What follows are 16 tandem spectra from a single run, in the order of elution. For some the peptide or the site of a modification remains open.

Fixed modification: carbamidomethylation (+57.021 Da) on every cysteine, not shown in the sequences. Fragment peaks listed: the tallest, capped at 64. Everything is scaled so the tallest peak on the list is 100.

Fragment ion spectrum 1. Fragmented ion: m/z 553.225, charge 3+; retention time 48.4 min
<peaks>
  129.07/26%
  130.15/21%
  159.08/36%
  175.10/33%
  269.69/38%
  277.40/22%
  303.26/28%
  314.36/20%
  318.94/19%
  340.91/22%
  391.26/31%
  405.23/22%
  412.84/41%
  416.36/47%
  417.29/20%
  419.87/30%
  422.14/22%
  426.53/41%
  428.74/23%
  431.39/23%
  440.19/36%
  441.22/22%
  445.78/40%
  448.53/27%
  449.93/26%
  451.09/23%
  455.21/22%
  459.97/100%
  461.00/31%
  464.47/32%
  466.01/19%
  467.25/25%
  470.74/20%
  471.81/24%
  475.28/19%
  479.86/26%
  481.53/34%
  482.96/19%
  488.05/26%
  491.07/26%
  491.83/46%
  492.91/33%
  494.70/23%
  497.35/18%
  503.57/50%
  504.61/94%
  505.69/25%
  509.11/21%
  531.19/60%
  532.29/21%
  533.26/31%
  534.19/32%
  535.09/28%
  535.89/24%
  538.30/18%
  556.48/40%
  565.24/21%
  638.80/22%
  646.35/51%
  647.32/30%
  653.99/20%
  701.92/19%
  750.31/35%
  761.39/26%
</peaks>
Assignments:
531.19 y4
646.35 y5
416.36 y3
159.08 b2
750.31 y12++
481.53 y11+++
175.10 y1
303.26 y2
761.39 y6
532.29 y4 M+1
Rank 1: GTGRS(ph)DENDDDLQR
Match probability: 90%
Next best: GT(ph)GRSDENDDDLQR, probability 5%
Localization is not certain.

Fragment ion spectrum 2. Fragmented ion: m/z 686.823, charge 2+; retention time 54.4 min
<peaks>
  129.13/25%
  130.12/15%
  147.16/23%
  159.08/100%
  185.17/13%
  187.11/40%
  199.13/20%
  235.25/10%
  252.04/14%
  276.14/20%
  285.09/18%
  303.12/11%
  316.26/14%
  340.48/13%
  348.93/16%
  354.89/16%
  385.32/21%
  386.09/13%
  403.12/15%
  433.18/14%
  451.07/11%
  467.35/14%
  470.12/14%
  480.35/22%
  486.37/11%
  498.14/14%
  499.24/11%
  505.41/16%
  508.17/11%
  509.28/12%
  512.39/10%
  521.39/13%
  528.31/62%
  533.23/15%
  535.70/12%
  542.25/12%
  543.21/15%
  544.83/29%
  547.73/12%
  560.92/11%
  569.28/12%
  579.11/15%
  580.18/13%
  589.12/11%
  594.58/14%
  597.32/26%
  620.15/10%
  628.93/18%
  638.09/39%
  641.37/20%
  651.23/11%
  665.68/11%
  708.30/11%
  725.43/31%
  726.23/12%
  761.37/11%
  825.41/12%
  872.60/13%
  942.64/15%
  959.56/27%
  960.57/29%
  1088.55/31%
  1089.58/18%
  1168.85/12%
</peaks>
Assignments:
159.08 a2
528.31 y4
187.11 b2
638.09 p-H3PO4++
725.43 y6-H3PO4
1088.55 y9-H3PO4
959.56 y8-H3PO4
597.32 y5-H3PO4
129.13 y1-H2O
147.16 y1
1089.58 y9-H3PO4 M+1
403.12 b4
316.26 b3
872.60 y7-H3PO4
726.23 y6-H3PO4 M+1
303.12 y2
Rank 1: SVESFQS(ph)PQRK
Match probability: 99%

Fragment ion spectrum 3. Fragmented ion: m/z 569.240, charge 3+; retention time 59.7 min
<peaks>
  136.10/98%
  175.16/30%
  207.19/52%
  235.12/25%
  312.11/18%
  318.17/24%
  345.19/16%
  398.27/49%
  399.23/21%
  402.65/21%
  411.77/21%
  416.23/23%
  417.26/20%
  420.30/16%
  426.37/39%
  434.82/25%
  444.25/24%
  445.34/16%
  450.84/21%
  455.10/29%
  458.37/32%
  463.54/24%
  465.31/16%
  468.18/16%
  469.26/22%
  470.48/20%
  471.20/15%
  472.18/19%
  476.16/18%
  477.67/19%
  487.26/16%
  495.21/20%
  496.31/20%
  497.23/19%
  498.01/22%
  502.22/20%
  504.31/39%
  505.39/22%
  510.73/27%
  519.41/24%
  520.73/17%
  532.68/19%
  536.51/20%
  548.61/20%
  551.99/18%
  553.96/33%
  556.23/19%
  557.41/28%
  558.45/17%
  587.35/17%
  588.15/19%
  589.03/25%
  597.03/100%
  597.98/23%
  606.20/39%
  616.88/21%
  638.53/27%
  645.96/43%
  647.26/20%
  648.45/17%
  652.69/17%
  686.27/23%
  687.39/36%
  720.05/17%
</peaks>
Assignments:
597.03 y10-H3PO4++ or y9++
136.10 Y immonium
207.19 a2
645.96 y10++
687.39 y11-H3PO4++
553.96 y8++
175.16 y1
235.12 b2
318.17 b3-H3PO4
686.27 y5
416.23 b3
495.21 b4-H2O
312.11 y2
Rank 1: AYT(ph)PSPRS(ph)PNYHR
Match probability: 85%

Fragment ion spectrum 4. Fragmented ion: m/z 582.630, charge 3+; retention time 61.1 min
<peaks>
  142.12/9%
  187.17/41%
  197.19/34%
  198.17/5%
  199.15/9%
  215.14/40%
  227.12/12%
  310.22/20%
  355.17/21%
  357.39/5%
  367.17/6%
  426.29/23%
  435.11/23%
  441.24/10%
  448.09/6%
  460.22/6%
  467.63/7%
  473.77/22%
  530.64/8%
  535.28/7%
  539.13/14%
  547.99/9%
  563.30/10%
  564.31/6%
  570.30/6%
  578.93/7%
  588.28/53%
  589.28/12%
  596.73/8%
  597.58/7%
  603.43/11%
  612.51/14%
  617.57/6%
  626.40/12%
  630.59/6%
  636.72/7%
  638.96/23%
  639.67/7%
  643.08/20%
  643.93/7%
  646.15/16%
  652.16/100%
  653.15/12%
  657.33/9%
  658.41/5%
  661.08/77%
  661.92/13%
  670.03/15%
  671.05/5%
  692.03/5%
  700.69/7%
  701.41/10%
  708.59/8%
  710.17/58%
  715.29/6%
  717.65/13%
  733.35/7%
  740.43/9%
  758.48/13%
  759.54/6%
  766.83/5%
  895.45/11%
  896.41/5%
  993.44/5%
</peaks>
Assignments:
661.08 y12-H3PO4++ or y11++
710.17 y12++
588.28 y5
187.17 a2
215.14 b2
197.19 b2-H2O
473.77 y12+++
310.22 b3-H2O
670.03 b12-H2O++
612.51 y11-H3PO4++
717.65 y13-H3PO4++
589.28 y5 M+1
895.45 y8-H3PO4
441.24 y11+++ or y12-H3PO4+++
657.33 y6-H3PO4
547.99 y10-H3PO4++
530.64 b10-H3PO4++
596.73 y10++
570.30 y5-H2O
896.41 y8-H3PO4 M+1
993.44 y8
Rank 1: LTIPEQAHTS(ph)PTSRK
Match probability: 95%

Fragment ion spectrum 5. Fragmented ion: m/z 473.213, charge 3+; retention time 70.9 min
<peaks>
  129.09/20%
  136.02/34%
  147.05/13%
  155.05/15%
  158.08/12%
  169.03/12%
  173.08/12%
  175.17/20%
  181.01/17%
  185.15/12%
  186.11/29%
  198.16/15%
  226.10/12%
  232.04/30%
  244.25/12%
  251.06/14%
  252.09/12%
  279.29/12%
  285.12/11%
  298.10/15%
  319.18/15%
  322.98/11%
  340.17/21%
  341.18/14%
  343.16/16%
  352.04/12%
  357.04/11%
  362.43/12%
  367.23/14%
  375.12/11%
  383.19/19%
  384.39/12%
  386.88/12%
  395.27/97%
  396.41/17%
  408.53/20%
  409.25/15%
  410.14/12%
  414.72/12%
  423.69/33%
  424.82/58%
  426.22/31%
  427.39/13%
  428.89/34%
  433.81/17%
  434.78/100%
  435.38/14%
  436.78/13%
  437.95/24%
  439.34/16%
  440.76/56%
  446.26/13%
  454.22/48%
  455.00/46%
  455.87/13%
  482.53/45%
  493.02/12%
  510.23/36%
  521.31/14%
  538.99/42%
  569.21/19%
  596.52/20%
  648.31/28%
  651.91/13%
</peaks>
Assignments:
395.27 y3
440.76 p-H3PO4+++
482.53 y8-H3PO4++
538.99 y9-H3PO4++
510.23 y4
136.02 Y immonium
232.04 y2
175.17 y1
396.41 y3 M+1
226.10 b2-H2O
244.25 b2
Rank 1: QDLDRS(ph)IDYGR
Match probability: 99%

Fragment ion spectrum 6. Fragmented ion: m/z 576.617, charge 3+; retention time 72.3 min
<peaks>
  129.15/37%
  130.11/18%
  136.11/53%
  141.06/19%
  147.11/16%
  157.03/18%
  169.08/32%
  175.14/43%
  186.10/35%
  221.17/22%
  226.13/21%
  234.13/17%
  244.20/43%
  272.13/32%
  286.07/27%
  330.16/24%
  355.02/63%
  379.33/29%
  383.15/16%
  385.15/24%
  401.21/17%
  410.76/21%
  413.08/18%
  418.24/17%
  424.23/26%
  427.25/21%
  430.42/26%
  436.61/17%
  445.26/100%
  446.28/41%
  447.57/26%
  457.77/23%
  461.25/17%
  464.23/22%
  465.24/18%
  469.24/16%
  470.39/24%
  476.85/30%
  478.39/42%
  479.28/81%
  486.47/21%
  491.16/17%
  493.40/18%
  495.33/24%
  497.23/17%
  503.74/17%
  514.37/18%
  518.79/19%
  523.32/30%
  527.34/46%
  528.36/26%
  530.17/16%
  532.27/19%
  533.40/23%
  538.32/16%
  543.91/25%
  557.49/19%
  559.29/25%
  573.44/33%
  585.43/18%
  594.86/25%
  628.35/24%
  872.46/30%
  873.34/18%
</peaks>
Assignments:
445.26 y4
446.28 y4 M+1
129.15 y1-H2O
186.10 b2
573.44 y5
169.08 b2-NH3
872.46 y8
330.16 y3-H2O
427.25 y4-H2O
486.47 b9++
873.34 y8 M+1
493.40 y9++
234.13 y2
147.11 y1
Rank 1: ANSS(ph)TTTLDAIKPNSK
Match probability: 25%
Next best: ANS(ph)STTTLDAIKPNSK, probability 25%; ANSSTT(ph)TLDAIKPNSK, probability 25%; ANSST(ph)TTLDAIKPNSK, probability 10%
Localization is not certain.

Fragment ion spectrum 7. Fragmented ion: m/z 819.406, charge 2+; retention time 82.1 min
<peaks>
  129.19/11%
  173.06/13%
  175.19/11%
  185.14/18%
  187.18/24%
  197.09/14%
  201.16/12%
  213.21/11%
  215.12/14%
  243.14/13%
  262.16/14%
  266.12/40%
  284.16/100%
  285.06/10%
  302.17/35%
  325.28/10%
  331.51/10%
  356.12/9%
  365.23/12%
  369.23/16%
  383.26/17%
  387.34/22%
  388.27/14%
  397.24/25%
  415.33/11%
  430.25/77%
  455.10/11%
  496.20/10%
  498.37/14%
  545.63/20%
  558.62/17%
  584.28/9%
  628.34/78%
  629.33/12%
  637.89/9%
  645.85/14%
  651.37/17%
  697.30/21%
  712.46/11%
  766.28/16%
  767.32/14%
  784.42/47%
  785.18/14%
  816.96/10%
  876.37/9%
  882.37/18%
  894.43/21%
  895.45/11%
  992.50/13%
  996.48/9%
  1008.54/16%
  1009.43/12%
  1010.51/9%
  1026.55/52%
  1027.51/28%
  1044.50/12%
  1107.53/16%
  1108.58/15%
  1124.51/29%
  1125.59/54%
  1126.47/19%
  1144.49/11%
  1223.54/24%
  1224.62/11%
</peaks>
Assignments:
284.16 b3-H2O
628.34 y6 or b6
430.25 y4
1125.59 y11-H3PO4
1026.55 y10-H3PO4
784.42 y8-H3PO4
302.17 b3
1124.51 y10
1027.51 y10-H3PO4 M+1
397.24 b4-H2O
1223.54 y11
387.34 a4
697.30 y7-H3PO4
1126.47 y11-H3PO4 M+1
882.37 y8
1107.53 b10
262.16 y2
992.50 b9-H2O or y9-H2O
173.06 a2
201.16 b2
1224.62 y11 M+1
415.33 b4
175.19 y1
Rank 1: LSTIVNQSS(ph)PTPASR
Match probability: 85%
Next best: LSTIVNQSSPT(ph)PASR, probability 5%
Localization is not certain.

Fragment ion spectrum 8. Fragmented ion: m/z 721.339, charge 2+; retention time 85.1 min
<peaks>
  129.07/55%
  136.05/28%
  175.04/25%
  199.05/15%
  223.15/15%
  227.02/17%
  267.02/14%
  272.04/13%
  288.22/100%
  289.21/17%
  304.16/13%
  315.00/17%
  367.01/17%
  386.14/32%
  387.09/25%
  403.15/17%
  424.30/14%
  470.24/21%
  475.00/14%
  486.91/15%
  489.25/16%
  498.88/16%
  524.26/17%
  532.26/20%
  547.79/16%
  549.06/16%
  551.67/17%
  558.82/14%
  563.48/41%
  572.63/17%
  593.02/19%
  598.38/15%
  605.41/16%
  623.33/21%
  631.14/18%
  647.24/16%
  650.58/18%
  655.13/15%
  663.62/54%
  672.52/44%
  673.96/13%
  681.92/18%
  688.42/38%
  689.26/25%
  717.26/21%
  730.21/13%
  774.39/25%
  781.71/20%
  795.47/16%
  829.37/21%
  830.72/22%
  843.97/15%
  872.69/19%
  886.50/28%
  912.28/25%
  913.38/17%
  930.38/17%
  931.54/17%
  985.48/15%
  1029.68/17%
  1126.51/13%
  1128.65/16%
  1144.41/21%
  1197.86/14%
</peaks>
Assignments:
288.22 y2
672.52 p-H3PO4++
386.14 a4 or y3-NH3
175.04 y1
1144.41 y10-H3PO4
829.37 y7-H3PO4
532.26 y4
315.00 b3
403.15 y3
930.38 y8-H3PO4
647.24 y5
795.47 b7
Rank 1: KADVTS(ph)LDEDLR
Match probability: 70%
Next best: KADVT(ph)SLDEDLR, probability 30%
Localization is not certain.

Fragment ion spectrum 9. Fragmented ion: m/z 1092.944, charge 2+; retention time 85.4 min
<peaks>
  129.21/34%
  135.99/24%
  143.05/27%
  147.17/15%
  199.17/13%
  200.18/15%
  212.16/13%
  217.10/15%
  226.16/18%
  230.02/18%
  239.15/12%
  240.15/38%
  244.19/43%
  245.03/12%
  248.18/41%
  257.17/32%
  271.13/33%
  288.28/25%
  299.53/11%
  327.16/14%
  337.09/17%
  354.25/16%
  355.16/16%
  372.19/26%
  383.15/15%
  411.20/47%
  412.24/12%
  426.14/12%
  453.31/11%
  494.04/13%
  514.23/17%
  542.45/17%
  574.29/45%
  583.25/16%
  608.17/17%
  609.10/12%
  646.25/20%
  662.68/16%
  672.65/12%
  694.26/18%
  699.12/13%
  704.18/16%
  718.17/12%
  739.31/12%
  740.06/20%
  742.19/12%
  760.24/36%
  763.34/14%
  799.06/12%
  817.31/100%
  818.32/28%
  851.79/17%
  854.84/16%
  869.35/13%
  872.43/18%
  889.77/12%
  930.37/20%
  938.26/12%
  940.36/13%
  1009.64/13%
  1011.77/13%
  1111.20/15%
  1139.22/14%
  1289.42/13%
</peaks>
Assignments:
817.31 y7
411.20 y3
574.29 y4
248.18 y2
760.24 y6
129.21 y1-H2O
271.13 b3
818.32 y7 M+1
143.05 b2
135.99 Y immonium
930.37 y8
514.23 b5
583.25 b6-H2O
147.17 y1
869.35 a8
412.24 y3 M+1
Rank 1: AAQQDSS(ph)EDENIGGEYYTK
Match probability: 50%
Next best: AAQQDS(ph)SEDENIGGEYYTK, probability 45%
Localization is not certain.

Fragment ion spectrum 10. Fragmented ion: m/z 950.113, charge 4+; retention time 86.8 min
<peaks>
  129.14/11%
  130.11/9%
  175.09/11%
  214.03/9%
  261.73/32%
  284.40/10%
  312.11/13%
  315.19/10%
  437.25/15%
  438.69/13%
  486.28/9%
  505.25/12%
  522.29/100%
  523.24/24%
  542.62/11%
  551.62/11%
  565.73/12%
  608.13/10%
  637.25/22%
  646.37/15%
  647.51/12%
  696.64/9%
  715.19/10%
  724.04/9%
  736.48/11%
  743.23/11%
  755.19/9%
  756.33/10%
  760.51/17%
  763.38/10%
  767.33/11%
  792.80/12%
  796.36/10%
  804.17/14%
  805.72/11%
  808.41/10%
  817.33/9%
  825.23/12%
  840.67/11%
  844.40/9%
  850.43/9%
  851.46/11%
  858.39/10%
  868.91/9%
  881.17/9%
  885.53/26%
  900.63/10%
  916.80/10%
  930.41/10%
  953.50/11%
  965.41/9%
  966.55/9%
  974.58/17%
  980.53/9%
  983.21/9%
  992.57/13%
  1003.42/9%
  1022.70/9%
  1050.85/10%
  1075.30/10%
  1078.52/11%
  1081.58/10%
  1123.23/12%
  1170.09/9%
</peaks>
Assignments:
522.29 y4
261.73 y4++
523.24 y4 M+1
637.25 y5
312.11 y2
505.25 y4-NH3
175.09 y1
953.50 b18++
736.48 y6
315.19 b4-H3PO4 or b6++
965.41 y8
214.03 b3-H3PO4
850.43 y7
Rank 1: SGS(ph)TTDDDKGSDKEDVMGDGS(ph)NDDDEDNVDPLHR
Match probability: 20%
Next best: SGSTTDDDKGS(ph)DKEDVMGDGS(ph)NDDDEDNVDPLHR, probability 15%; S(ph)GSTTDDDKGSDKEDVMGDGS(ph)NDDDEDNVDPLHR, probability 15%; SGSTT(ph)DDDKGSDKEDVMGDGS(ph)NDDDEDNVDPLHR, probability 10%
Localization is not certain.

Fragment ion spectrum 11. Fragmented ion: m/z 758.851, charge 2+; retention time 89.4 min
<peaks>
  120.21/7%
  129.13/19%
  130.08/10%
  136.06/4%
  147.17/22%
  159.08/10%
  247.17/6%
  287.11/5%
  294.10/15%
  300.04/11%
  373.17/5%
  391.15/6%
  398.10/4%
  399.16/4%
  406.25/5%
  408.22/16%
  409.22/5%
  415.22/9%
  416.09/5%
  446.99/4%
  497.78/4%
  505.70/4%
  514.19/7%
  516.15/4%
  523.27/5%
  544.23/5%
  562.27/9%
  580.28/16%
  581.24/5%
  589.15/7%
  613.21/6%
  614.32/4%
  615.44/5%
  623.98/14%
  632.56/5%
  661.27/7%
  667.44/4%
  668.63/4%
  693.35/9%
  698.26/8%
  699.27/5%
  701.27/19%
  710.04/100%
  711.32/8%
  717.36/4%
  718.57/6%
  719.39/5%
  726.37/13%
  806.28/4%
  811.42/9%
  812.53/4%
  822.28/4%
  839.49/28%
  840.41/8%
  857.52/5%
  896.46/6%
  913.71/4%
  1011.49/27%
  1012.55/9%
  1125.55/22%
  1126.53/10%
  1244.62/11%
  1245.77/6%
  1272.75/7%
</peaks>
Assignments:
710.04 p-H3PO4++
839.49 b8-H3PO4
1011.49 b10-H3PO4
147.17 y1
1125.55 b11-H3PO4
129.13 y1-H2O
580.28 y5
408.22 y3
294.10 y2
623.98 y11-H3PO4++
726.37 b7-H3PO4
1126.53 b11-H3PO4 M+1
693.35 y6
1012.55 b10-H3PO4 M+1
562.27 y5-H2O
840.41 b8-H3PO4 M+1
711.32 b6
1272.75 b12-H3PO4
120.21 F immonium
896.46 b9-H3PO4
613.21 b6-H3PO4
391.15 y3-NH3
581.24 y5 M+1
523.27 y4
409.22 y3 M+1
806.28 b7-H2O
398.10 b4-H3PO4
Rank 1: GDS(ph)RTNLLGDNFK
Match probability: 85%
Next best: GDSRT(ph)NLLGDNFK, probability 15%
Localization is not certain.

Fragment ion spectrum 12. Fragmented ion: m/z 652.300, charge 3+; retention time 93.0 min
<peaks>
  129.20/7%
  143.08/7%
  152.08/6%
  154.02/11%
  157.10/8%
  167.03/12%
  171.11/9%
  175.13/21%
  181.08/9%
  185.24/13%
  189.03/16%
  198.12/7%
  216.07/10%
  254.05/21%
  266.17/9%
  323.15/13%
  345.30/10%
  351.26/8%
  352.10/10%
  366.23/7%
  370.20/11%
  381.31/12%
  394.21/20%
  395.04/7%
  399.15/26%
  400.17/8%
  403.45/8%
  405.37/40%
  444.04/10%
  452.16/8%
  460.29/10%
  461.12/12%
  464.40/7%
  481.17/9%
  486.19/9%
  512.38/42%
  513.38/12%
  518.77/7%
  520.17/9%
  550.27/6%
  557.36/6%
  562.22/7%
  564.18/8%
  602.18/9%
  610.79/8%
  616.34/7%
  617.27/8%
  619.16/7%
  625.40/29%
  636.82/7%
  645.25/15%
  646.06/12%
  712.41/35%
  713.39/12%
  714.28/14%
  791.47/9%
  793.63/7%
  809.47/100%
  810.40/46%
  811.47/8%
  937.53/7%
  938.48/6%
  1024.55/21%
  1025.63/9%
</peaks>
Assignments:
809.47 y7
810.40 y7 M+1
512.38 y4
405.37 y7++
712.41 y6
625.40 y5
399.15 y3
175.13 y1
1024.55 y9
189.03 b2
713.39 y6 M+1
513.38 y4 M+1
370.20 b3
352.10 b3-H2O
171.11 b2-H2O
1025.63 y9 M+1
791.47 y7-H2O
400.17 y3 M+1
610.79 y11++
937.53 y8
793.63 y14++
562.22 y10++
550.27 b5-H2O
Rank 1: STT(ph)PTS(ph)PVSQPSIISHR
Match probability: 80%
Next best: STTPT(ph)S(ph)PVSQPSIISHR, probability 5%
Localization is not certain.

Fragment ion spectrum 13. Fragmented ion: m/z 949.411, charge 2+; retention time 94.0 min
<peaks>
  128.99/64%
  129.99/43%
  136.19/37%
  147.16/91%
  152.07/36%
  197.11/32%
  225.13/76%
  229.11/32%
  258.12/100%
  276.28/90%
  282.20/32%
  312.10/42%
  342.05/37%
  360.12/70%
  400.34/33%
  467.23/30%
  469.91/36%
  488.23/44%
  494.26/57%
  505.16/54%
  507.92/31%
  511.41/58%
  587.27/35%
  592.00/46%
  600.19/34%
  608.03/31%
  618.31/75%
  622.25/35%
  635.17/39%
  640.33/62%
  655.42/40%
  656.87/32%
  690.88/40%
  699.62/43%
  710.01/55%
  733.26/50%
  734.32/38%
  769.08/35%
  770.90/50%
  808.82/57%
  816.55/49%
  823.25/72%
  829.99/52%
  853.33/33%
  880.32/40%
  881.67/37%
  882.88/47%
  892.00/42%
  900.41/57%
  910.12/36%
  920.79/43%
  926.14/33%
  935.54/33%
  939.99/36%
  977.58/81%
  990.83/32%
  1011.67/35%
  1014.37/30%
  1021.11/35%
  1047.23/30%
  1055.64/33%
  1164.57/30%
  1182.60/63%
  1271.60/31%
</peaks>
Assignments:
147.16 y1
276.28 y2
977.58 y8
225.13 b2
618.31 y5
1182.60 b11-H3PO4
640.33 b6
900.41 p-H3PO4++
494.26 b5-H2O
505.16 y4
733.26 y6
592.00 b11-H3PO4++
312.10 b3
880.32 y7
197.11 a2
Rank 1: HSSSLQS(ph)NPFDINDEK
Match probability: 75%
Next best: HSSS(ph)LQSNPFDINDEK, probability 20%
Localization is not certain.

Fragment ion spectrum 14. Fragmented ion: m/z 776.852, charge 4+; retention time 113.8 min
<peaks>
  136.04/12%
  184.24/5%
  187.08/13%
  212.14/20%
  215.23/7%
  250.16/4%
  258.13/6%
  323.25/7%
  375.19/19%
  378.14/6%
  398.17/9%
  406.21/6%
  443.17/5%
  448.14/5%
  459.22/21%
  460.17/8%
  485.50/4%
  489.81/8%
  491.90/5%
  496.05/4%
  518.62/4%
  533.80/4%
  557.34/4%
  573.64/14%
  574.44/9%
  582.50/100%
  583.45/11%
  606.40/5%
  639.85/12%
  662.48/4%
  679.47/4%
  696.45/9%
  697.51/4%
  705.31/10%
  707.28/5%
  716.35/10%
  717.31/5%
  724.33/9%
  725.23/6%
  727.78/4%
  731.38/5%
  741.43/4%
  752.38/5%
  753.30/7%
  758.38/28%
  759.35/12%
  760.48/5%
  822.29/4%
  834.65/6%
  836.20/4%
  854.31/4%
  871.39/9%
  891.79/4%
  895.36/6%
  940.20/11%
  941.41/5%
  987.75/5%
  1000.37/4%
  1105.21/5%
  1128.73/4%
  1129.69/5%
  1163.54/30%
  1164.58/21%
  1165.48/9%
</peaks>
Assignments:
582.50 y10++
1163.54 y10
758.38 y6
459.22 y3
1164.58 y10 M+1
187.08 a2
136.04 Y immonium
639.85 y11++
759.35 y6 M+1
940.20 y16++
871.39 b8-H3PO4
696.45 y12++
724.33 b7-H3PO4
398.17 b4-H3PO4
460.17 y3 M+1
215.23 b2
834.65 y14++
895.36 y7
707.28 b6
496.05 b4
533.80 y9++
741.43 y6-NH3
822.29 b7
Rank 1: TLS(ph)NPNDFQEPNYLLDPGNHPSDHFR
Match probability: 85%
Next best: T(ph)LSNPNDFQEPNYLLDPGNHPSDHFR, probability 10%
Localization is not certain.

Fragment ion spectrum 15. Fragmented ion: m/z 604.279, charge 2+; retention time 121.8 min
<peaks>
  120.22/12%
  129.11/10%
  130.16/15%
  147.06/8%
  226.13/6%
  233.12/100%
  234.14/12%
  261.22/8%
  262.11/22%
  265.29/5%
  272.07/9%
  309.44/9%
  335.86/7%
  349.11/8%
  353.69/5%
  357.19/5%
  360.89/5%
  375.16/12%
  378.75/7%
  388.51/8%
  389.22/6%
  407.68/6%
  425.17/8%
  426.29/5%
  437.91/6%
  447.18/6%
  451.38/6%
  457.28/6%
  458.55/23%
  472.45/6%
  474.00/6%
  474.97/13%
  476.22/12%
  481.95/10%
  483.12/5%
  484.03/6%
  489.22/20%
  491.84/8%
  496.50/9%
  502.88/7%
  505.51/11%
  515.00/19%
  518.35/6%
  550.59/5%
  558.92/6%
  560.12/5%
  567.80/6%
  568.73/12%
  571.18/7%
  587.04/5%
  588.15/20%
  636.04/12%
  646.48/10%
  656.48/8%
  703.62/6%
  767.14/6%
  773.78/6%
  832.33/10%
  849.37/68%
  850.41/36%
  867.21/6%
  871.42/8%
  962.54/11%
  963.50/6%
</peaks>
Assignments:
233.12 a2
849.37 y8-H3PO4
850.41 y8-H3PO4 M+1
262.11 y2
489.22 y4
375.16 y3
962.54 y9-H3PO4
129.11 y1-H2O
481.95 y9-H3PO4++
147.06 y1
425.17 y8-H3PO4++
261.22 b2
457.28 a4
357.19 y3-H2O
Rank 1: FLGS(ph)SFNIDK
Match probability: 80%
Next best: FLGSS(ph)FNIDK, probability 20%
Localization is not certain.

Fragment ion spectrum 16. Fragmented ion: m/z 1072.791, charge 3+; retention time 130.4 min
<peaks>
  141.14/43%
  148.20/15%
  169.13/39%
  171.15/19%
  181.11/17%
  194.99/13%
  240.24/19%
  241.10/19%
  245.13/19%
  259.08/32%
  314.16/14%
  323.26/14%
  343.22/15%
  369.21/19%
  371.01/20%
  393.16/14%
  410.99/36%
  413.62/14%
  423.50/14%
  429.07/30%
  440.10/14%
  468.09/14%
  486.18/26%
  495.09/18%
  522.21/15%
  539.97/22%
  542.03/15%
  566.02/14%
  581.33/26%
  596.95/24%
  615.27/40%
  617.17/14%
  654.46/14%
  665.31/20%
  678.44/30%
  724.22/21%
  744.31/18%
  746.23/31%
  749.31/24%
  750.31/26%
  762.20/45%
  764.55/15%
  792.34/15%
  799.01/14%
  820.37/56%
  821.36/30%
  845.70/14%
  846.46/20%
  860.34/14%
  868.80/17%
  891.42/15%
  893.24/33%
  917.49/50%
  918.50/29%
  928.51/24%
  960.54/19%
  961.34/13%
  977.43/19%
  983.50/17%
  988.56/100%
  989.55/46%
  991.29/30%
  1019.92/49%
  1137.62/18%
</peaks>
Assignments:
988.56 b10
917.49 b9
989.55 b10 M+1
762.20 y7-H3PO4
141.14 a2
169.13 b2
893.24 y8-H3PO4
259.08 y2-H2O
991.29 y8
918.50 b9 M+1
749.31 b7
846.46 b8
960.54 a10
495.09 b10++
148.20 y1
860.34 y7
Rank 1: APPPKEEPAAPTSTATNM(ox)FSALMGES(ph)DDEE
Match probability: 85%

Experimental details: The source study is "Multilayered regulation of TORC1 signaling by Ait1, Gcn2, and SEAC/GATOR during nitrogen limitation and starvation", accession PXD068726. This sample is of Saccharomyces cerevisiae origin. The proteins were cleaved with trypsin. Instrument | Orbitrap Fusion Lumos. Fragments were measured at unit resolution, so match them within 0.5 m/z.